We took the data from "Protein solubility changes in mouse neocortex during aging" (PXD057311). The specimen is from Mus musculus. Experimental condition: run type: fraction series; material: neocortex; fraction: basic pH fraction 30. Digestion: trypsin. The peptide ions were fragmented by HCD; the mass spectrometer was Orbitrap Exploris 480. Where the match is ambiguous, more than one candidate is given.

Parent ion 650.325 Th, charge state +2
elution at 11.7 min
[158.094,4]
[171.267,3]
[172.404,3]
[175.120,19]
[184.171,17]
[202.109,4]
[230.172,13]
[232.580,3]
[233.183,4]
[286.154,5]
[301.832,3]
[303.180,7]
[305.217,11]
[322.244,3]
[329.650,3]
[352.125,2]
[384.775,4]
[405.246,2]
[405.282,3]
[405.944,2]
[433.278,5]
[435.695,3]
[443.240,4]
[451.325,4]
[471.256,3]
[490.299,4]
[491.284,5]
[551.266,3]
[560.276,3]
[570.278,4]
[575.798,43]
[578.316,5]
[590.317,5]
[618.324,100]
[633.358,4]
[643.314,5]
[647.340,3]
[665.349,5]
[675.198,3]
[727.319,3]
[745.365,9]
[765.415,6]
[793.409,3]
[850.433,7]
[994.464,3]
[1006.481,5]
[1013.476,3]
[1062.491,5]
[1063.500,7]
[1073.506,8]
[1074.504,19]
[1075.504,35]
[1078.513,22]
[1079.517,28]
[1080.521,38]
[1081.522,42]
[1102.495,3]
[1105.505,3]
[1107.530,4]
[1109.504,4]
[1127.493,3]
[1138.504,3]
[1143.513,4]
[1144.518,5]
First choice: (+304.21)-GESSQGM(+15.99)QR (90%)
Mods: a TMTpro tag on the N-terminus and oxidation on M7
Formula: C44[13C]7H87N15[15N]2O20S
Monoisotopic mass: 1298.6210 Da
Backbone bonds with an ion: 7 of 8
Source protein: OX-2 membrane glycoprotein (Cd200, O54901)
Position in protein: 268-276
Protein's organism: Mus musculus
Observed mass: 1298.635 Da
Order not shown by the fragments: G1-E2
Peak annotations:
y1-NH3: 158.094
y1: 175.120
y2-NH3: 286.154
y2: 303.180
tag ion: 305.217
y4-CH4SO: 443.240
b2: 491.284
b3: 578.316
precursor-CH4SO^2: 618.324
b4-H2O: 647.340
b4: 665.349
y7-CH4SO: 745.365
a5: 765.415
b5: 793.409
b6: 850.433